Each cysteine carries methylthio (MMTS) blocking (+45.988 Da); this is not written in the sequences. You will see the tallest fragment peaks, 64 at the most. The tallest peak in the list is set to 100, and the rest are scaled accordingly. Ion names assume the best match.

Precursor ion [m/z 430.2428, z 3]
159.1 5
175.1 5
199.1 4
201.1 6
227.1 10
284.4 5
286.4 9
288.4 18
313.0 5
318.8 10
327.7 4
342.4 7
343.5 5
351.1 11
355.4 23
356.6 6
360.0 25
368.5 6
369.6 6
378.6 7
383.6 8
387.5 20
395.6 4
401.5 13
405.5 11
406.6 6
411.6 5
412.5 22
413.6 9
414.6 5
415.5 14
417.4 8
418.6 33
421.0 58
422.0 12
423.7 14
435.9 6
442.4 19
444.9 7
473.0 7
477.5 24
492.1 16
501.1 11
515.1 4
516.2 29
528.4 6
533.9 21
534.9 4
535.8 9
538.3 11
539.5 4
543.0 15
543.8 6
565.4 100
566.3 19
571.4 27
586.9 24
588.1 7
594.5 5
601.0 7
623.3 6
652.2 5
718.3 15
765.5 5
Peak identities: y1+ +R at 175.1, y2+ +L at 288.4, y3+ +L at 401.5, y4+ +D at 516.2, y6+ +N[+0.9840]S at 718.3, y6++ at 360.0, b4+ at 442.4, b5+ +E at 571.4, b5++ at 286.4, b7++ +N[+0.9840]S at 387.5, b8++ +D at 444.9
Proposed sequence: KLSIEN[+0.9840]SDLLR, 95%
Modifications: deamidation on N6
Elemental formula: C55H97N15O20
Calculated monoisotopic mass: 1287.7034 Da
Error: +2.4 ppm
Explained intensity: 22%
Bonds covered: 6 of 10
Source protein: Myosin heavy chain, muscle (BEMITA_LOCUS1370, A0A9P0A0Z4)
Order not fixed by the main ion series: K1-I4, N6-S7

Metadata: The sample material stems from Bemisia tabaci. Recorded for this sample: material: whole adult insects; medium: cotton seedlings. Peptides were generated by digestion with trypsin. The mass spectrometer used for acquisition was LTQ Orbitrap Velos. The fragment scans are low resolution (about ±0.5 m/z).